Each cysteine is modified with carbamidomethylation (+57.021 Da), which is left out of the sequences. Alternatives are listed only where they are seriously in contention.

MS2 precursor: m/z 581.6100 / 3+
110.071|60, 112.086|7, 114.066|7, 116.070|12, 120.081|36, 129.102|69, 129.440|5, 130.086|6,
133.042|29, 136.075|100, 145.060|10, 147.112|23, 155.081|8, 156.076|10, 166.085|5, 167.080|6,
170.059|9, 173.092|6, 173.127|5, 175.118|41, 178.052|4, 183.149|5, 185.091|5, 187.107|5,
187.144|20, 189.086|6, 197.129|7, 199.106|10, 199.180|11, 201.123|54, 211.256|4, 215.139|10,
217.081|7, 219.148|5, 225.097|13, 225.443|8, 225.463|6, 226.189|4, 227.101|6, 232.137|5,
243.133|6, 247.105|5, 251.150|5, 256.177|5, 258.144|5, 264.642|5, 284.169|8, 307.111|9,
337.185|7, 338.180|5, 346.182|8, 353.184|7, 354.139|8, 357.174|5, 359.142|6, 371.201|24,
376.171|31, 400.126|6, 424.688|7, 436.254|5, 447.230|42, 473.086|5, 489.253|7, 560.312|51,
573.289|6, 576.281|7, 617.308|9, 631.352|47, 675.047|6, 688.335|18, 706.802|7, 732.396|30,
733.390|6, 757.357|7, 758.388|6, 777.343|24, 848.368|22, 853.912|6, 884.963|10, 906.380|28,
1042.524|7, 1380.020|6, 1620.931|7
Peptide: DVRPGYCYTALTNGR 0.90
Formula: C74H115N23O24S | Organism: Homo sapiens | Measured neutral mass: 1741.808 Da | Residues whose order the peaks leave open: D1-R3, P4-Y6
Ion assignments:
| m/z | ion |
|---|---|
| 175.118 | y(1) |
| 232.137 | y(2) |
| 346.182 | y(3) |
| 447.230 | y(4) |
| 560.312 | y(5) |
| 631.352 | y(6) |
| 732.396 | y(7) |
| 371.201 | b(3) |
| 688.335 | b(6) |
| 848.368 | b(7) |
| 424.688 | b(7)++ |
| 187.107 | a(2) |
| 112.086 | imm. R-NH3 |
| 133.042 | imm. C(cam) |
| 136.075 | imm. Y |

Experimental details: Sample organism: Homo sapiens. The study characterises the normal human urinary proteome and endogenous peptidome as a reference for biomarker discovery. Urine from six healthy individuals was separated by ultrafiltration into a protein fraction and an endogenous peptide fraction, which were each fractionated and analysed by LC-MS/MS in duplicate injections. Conditions of this sample: material: urine; clinical group: healthy; extract: protein fraction (ultrafiltration retentate, digested); fraction: fraction 6; method: LC-MS/MS, Q Exactive. MS/MS fragmentation: HCD.